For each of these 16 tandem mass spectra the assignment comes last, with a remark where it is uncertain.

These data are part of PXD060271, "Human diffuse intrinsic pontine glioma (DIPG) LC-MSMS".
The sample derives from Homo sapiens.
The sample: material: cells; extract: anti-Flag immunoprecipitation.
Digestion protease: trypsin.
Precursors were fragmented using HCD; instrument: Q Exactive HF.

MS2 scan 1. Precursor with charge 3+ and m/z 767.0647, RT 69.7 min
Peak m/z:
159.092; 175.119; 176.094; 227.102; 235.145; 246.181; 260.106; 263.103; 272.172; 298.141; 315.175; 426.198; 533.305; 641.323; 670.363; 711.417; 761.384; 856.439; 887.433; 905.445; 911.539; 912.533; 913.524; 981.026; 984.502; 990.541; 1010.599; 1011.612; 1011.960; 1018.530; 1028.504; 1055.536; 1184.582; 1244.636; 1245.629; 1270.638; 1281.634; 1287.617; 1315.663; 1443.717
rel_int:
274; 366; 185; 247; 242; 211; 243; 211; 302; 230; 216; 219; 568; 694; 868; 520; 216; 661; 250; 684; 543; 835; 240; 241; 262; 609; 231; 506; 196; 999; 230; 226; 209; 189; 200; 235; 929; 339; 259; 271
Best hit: SARW(ox)LSTSIPEAQWHSSLAR
Confidence in the match: 0.70
Other contenders: something else (0.30)
Peak annotations:
  1018.530 b9
  1281.634 y11
  670.363 y6
  641.323 y11^2+
  905.445 b8
  856.439 y7
  990.541 a9
  533.305 y5
  175.119 y1
  159.092 imm(W)
  1443.717 b13
  984.502 y8
  1315.663 b12
  887.433 b8-18
  227.102 internal PE
  298.141 internal PEA
  1055.536 y9
  426.198 internal PEAQ
  315.175 b3
  761.384 precursor-17^3+
  1184.582 y10
  1245.629 b11 13C
  1244.636 b11

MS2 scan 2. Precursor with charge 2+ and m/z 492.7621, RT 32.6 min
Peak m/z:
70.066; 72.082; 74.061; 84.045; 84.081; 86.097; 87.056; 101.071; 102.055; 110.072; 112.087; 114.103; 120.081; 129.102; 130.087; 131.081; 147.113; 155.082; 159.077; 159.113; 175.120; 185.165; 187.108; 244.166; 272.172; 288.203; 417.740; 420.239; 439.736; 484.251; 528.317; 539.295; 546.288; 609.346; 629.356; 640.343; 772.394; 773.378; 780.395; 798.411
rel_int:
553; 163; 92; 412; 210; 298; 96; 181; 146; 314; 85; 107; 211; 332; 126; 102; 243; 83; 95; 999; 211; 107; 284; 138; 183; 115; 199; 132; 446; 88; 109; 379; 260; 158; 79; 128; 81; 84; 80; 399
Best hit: SVSATPGHTK
Confidence in the match: 0.80
Other contenders: something else (0.20)
Peak annotations:
  159.113 a2
  70.066 imm(P)
  798.411 y8
  539.295 y5
  129.102 y1-18
  110.072 imm(H)
  187.108 b2
  147.113 y1
  84.081 imm(K-17)
  72.082 imm(V)
  640.343 y6
  130.087 y1-17
  131.081 internal SA-28
  159.077 internal SA
  74.061 imm(T)
  484.251 precursor-17^2+
  155.082 internal PG
  780.395 y8-18

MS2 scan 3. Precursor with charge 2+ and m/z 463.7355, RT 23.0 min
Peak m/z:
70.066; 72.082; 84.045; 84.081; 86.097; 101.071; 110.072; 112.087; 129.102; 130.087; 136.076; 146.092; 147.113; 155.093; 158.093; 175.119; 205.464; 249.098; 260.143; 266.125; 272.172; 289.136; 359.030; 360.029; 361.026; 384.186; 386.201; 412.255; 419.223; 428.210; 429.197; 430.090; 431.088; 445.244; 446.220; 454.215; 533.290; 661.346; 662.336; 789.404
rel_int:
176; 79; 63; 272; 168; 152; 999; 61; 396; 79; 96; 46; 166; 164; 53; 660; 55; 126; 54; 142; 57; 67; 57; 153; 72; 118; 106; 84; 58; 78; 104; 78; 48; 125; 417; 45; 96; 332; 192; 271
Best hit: HQQAC(pam)LR
Confidence in the match: 0.70
Other contenders: something else (0.30)
Peak annotations:
  110.072 imm(H)
  175.119 y1
  661.346 y5
  789.404 y6
  86.097 imm(L/I)
  101.071 imm(Q)
  266.125 b2
  249.098 b2-17
  533.290 y4
  84.045 imm(Q-17)
  112.087 imm(R-17)
  158.093 y1-17

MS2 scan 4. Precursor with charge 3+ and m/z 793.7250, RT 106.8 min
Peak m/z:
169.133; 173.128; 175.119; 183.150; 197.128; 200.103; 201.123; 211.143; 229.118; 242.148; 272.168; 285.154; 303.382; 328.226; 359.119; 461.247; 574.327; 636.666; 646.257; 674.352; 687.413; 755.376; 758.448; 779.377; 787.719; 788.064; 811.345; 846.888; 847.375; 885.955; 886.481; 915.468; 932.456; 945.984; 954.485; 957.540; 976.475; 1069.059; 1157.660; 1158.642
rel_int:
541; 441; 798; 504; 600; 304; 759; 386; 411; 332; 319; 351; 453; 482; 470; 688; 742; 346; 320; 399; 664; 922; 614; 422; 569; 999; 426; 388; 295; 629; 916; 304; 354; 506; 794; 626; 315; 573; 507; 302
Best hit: DGADIHSDLFISIAQALLGGTAR and a calcium ion in place of two protons (+37.947 Da), position not fixed by the fragments
Confidence in the match: 0.40
Other contenders: something else (0.60)
Peak annotations:
  175.119 y1
  954.485 y18^2+
  201.123 internal IS
  574.327 y6
  461.247 y5
  687.413 y7
  885.955 y17^2+
  957.540 y10
  758.448 y8
  787.719 precursor-18^3+
  1157.660 y12
  359.119 b4
  173.128 internal IS-28
  229.118 internal DI
  846.888 b16^2+
  200.103 internal AQ

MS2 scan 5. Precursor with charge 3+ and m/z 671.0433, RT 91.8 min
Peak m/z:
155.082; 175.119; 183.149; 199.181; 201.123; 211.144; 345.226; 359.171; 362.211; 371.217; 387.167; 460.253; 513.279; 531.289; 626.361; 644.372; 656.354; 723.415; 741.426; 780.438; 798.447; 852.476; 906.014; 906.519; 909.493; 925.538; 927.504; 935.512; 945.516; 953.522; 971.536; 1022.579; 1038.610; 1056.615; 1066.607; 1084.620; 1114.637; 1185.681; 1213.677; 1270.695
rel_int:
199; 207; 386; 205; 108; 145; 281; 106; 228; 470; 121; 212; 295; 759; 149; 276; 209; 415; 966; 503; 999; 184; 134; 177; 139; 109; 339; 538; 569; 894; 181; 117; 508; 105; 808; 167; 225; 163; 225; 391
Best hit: none found

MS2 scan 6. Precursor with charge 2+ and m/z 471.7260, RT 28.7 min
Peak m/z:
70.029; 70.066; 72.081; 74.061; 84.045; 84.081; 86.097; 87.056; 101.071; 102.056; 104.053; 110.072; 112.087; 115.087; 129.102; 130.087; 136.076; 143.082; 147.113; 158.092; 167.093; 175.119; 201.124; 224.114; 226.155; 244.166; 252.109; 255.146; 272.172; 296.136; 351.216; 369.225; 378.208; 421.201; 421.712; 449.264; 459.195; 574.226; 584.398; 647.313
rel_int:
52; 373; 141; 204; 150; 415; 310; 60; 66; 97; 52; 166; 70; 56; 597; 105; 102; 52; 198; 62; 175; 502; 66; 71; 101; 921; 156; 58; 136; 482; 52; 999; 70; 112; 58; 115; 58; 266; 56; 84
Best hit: TH(cam)YDPPR
Confidence in the match: 0.55
Other contenders: something else (0.45)
Peak annotations:
  369.225 y3
  175.119 y1
  296.136 b2
  70.066 imm(P)
  574.226 b4
  74.061 a1
  110.072 imm(H)
  272.172 y2
  421.201 y6^2+
  136.076 imm(Y)
  647.313 y5
  112.087 imm(R-17)
  158.092 y1-17
  459.195 b3
  255.146 y2-17
  351.216 y3-18

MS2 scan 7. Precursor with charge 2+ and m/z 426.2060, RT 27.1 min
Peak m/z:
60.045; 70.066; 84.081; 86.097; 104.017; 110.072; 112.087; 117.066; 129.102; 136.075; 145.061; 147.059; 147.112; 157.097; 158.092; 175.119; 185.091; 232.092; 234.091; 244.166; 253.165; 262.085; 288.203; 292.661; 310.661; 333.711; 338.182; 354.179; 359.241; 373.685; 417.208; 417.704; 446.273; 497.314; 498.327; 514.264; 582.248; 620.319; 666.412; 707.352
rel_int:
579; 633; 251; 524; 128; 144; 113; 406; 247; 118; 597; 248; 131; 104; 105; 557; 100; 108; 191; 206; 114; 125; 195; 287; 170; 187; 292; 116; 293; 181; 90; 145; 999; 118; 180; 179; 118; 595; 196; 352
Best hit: SGSC(pam)SAIR
Confidence in the match: 0.90
PTMs: propionamide on C4
Precursor mass error: +0.9 ppm
Taxon: Homo sapiens
Peak annotations:
  446.273 y4
  145.061 b2
  620.319 y5
  60.045 a1
  175.119 y1
  86.097 imm(L/I)
  117.066 a2
  707.352 y6
  359.241 y3
  288.203 y2
  234.091 internal SC(pam)-28
  373.685 y7-18^2+
  310.661 y5^2+
  262.085 internal SC(pam)
  354.179 y6^2+
  112.087 imm(R-17)
  232.092 b3
  158.092 y1-17

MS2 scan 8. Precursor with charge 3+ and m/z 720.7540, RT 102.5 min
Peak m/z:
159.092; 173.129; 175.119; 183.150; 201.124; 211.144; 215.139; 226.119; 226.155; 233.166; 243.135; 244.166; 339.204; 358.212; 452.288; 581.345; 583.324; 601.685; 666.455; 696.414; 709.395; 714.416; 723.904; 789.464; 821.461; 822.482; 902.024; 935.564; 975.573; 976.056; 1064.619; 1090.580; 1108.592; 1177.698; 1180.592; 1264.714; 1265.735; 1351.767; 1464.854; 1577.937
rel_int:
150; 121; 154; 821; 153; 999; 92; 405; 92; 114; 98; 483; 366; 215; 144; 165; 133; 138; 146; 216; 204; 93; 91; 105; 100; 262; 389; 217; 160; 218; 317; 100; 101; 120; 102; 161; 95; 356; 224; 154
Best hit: PLFPQILSSIELLQHSLPK
Confidence in the match: 0.99
PTMs: none
Precursor mass error: +2.2 ppm
Taxon: Homo sapiens
Peak annotations:
  211.144 b2
  183.150 a2
  244.166 y2
  226.119 internal PQ
  902.024 y16^2+
  339.204 internal PQI
  1351.767 y12
  1064.619 y9
  822.482 y7
  1464.854 y13
  935.564 y8
  696.414 b6
  358.212 b3
  709.395 y6
  581.345 y5
  1264.714 y11
  975.573 y17^2+
  1577.937 y14
  201.124 internal LS
  452.288 internal PQIL
  601.685 y16^3+
  583.324 b5
  173.129 internal LS-28
  1177.698 y10
  789.464 y14^2+
  243.135 internal IE
  215.139 internal IE-28
  226.155 y2-18

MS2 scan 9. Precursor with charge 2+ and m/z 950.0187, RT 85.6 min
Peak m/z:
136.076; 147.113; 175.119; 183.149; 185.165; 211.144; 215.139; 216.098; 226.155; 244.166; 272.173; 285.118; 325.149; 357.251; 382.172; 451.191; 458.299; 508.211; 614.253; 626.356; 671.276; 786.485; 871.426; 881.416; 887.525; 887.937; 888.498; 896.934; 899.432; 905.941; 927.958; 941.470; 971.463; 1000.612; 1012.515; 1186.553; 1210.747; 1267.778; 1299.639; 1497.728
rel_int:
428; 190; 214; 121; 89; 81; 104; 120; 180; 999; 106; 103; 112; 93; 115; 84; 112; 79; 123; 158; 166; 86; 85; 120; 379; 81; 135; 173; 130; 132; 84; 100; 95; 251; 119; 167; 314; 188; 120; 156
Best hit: GSYGD(-h2o)LGGPIITTQVTIPK
Confidence in the match: 0.55
Other contenders: GS(-h2o)YGDLGGPIITTQVTIPK (0.25); something else (0.20)
These differ only in where the modification sits.
Taxon: Homo sapiens
Peak annotations, taking the likeliest candidate:
  244.166 y2
  136.076 imm(Y)
  887.525 y8
  1210.747 y11
  1000.612 y9
  147.113 y1
  1267.778 y12
  226.155 y2-18
  671.276 b8-18
  899.432 b10
  614.253 b7-18
  183.149 internal PI-28
  881.416 b10-18
  1012.515 b11
  458.299 y4
  215.139 internal IT
  357.251 y3
  786.485 y7
  211.144 internal PI

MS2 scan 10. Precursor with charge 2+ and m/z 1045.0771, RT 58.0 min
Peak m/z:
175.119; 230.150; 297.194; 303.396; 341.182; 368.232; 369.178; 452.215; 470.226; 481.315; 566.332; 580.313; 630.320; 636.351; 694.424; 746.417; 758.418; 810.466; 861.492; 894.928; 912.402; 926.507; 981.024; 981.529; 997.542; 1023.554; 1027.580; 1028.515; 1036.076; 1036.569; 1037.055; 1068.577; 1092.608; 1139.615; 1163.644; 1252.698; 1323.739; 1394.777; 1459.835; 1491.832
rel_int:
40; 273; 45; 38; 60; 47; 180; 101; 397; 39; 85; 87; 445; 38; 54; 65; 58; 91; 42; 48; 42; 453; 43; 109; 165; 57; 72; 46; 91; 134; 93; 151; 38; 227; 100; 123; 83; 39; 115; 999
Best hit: TN(-nh3)GLTKPAALAAAPAKPGGAGGSK
Confidence in the match: 0.70
Other contenders: something else (0.30)
Peak annotations:
  1491.832 y18
  926.507 y11
  630.320 y8
  470.226 b5
  230.150 internal TK
  1139.615 y14
  369.178 b4
  997.542 y12
  1068.577 y13
  1036.569 precursor-17^2+
  1252.698 y15
  1459.835 b16
  452.215 b5-18
  1163.644 b13
  810.466 y19^2+
  1036.076 precursor-18^2+
  580.313 b6-18
  1323.739 y16
  746.417 y18^2+
  341.182 a4
  758.418 y9
  368.232 internal KPAA
  297.194 internal KPA
  1394.777 y17
  1092.608 b12

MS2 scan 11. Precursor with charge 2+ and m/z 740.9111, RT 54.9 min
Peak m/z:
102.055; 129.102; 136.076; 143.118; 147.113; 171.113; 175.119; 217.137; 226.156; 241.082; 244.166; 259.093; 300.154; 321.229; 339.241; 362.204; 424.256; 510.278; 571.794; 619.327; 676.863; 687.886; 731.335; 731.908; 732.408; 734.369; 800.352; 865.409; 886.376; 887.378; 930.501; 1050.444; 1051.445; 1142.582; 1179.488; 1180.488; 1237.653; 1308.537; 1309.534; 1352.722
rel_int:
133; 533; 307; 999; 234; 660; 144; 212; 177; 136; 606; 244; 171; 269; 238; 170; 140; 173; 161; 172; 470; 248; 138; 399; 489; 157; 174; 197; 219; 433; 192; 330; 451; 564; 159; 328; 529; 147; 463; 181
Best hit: KPLPDHVSIVEPK plus a sodium ion in place of a proton (+21.982 Da), site not determined
Confidence in the match: 0.90
Taxon: Homo sapiens
Peak annotations:
  244.166 y2
  1142.582 y10
  129.102 y1-18
  1237.653 b11
  732.408 precursor-18^2+ 13C
  676.863 y12^2+
  731.908 precursor-18^2+
  321.229 b3-18
  339.241 b3
  147.113 y1
  930.501 y8
  1352.722 y12
  226.156 b2
  619.327 b11^2+
  571.794 y10^2+

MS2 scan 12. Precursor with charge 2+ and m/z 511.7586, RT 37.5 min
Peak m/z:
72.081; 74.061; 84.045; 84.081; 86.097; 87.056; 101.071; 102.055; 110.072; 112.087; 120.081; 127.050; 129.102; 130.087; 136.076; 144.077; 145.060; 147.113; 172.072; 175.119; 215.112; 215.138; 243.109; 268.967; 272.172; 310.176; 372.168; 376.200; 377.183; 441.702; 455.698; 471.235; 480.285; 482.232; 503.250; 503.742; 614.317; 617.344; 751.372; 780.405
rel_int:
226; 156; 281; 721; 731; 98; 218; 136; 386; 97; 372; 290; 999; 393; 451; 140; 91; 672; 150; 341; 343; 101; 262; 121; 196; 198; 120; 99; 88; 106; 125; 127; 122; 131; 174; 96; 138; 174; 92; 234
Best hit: (cam)-NAYHAVYK
Confidence in the match: 0.85
Other contenders: something else (0.15)
PTMs: carbamidomethylation on the N-terminus
Precursor mass error: +4.4 ppm
Taxon: Homo sapiens
Peak annotations:
  129.102 y1-18
  84.081 imm(K-17)
  147.113 y1
  136.076 imm(Y)
  130.087 y1-17
  110.072 imm(H)
  215.112 a2
  243.109 b2
  780.405 y6
  72.081 imm(V)
  310.176 y2
  617.344 y5
  172.072 b1
  144.077 a1
  471.235 internal YHAV
  480.285 y4
  372.168 internal AYH
  87.056 imm(N)

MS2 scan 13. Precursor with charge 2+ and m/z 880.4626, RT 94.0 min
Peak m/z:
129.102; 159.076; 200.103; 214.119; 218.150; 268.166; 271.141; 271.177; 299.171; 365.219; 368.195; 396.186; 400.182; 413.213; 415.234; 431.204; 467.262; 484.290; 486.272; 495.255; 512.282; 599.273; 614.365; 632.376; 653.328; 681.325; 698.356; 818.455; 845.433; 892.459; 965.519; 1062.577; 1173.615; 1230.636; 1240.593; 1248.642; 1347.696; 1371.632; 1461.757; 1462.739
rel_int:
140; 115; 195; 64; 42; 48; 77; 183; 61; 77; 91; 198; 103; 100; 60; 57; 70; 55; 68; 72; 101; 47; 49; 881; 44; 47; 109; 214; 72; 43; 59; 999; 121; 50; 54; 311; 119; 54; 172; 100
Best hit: AAGVNVE(cam)PFWPGLFAK
Confidence in the match: 0.90
PTMs: carbamidomethylation on E7
Precursor mass error: +0.7 ppm
Taxon: Homo sapiens
Peak annotations:
  1062.577 y9
  632.376 y6
  1248.642 y10
  818.455 y7
  396.186 b5-17
  200.103 b3
  271.177 a4
  1461.757 y12
  129.102 y1-18
  1347.696 y11
  400.182 internal NVE(cam)
  512.282 b6
  413.213 b5
  271.141 internal GVN
  365.219 y3
  495.255 b6-17
  486.272 internal PGLFA
  214.119 internal VN
  299.171 b4
  415.234 internal PGLF
  965.519 y8
  431.204 internal PFW
  484.290 a6
  1230.636 y10-18
  268.166 internal PGL
  681.325 b7-17
  218.150 y2

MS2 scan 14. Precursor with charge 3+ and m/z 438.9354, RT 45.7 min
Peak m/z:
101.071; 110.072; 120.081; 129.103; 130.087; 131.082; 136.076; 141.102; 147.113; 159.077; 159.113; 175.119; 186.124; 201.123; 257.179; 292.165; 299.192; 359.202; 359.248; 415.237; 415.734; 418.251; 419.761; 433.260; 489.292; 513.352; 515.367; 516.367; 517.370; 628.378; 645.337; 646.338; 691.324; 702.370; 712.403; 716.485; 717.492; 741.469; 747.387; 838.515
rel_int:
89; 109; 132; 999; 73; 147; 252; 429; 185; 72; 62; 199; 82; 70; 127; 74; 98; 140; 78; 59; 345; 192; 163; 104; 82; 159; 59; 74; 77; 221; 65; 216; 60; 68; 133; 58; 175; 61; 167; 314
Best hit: KYK(cam)PLDLRPK
Confidence in the match: 0.55
Other contenders: (cam)-KYKPLDLRPK (0.10); K(cam)YKPLDLRPK (0.05); something else (0.30)
These differ only in where the modification sits.
Peak annotations, taking the likeliest candidate:
  129.103 y1-18
  838.515 y7
  136.076 imm(Y)
  628.378 y5
  147.113 y1
  419.761 y7^2+
  513.352 y4
  257.179 y4^2+
  433.260 precursor-17^3+
  292.165 b2
  130.087 y1-17
  741.469 y6

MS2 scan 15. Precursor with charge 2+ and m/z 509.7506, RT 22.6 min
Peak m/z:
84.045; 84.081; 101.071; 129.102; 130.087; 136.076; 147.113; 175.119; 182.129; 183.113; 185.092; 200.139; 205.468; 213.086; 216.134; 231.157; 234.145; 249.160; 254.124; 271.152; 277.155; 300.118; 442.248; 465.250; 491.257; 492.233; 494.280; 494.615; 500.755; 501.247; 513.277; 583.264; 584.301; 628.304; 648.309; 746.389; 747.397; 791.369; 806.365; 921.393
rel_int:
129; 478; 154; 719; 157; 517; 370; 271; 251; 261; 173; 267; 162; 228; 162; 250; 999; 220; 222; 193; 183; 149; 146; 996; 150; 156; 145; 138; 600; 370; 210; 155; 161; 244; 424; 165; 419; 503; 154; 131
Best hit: QVYDAH(cam)TK
Confidence in the match: 0.75
Other contenders: something else (0.25)
Peak annotations:
  129.102 y1-18
  136.076 imm(Y)
  791.369 y6
  84.081 imm(K-17)
  147.113 y1
  200.139 a2
  628.304 y5
  513.277 y4
  130.087 y1-17
  101.071 a1
  84.045 imm(Q-17)

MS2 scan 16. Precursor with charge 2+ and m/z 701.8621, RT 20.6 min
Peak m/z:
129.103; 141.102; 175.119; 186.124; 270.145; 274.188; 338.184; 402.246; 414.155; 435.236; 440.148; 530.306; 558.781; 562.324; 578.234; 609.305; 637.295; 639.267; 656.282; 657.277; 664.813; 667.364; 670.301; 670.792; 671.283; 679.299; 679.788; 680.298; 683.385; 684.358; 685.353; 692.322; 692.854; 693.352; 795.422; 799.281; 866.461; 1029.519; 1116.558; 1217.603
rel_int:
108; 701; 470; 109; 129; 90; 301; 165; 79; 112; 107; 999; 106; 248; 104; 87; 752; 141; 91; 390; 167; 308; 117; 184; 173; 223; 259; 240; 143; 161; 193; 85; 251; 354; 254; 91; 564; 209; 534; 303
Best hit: (cam)-KTSYAQHQQVR
Confidence in the match: 0.75
Other contenders: K(cam)TSYAQHQQVR (0.15)
These differ only in where the modification sits.
Taxon: Homo sapiens
Peak annotations, taking the likeliest candidate:
  530.306 y4
  866.461 y7
  1116.558 y9
  175.119 y1
  693.352 precursor-17^2+
  667.364 y5
  1217.603 y10
  795.422 y6
  692.854 precursor-18^2+
  1029.519 y8
  402.246 y3
  270.145 b2-17
  186.124 b1
  558.781 y9^2+
  274.188 y2
  609.305 y10^2+